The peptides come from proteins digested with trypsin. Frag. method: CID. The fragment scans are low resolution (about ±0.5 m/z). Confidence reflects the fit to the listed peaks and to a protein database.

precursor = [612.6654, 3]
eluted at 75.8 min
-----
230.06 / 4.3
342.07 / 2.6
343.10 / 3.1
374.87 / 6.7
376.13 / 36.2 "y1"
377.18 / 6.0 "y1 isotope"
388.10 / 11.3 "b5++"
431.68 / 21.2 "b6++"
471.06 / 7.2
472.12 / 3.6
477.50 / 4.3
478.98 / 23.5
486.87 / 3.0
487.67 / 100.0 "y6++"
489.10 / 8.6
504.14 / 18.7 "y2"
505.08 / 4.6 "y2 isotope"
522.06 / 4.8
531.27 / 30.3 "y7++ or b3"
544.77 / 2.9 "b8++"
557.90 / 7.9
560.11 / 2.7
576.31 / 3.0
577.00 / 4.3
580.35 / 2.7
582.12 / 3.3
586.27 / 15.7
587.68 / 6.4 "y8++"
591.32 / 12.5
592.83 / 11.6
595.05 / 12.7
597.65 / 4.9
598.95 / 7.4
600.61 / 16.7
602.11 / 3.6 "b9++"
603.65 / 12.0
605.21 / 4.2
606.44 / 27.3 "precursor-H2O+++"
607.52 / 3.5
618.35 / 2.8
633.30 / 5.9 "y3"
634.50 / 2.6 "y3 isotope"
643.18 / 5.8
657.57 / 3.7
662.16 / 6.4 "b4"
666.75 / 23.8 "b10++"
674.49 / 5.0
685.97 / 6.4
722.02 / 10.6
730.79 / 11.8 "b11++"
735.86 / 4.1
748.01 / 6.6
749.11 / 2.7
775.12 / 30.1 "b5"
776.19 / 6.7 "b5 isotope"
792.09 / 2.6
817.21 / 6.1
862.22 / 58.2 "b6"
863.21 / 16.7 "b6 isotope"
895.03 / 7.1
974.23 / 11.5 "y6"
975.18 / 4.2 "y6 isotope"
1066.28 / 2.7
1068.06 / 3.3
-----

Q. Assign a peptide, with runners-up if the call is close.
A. [TMT6plex]-TVTMISPEDEQK[TMT6plex]
Probability correct: 99%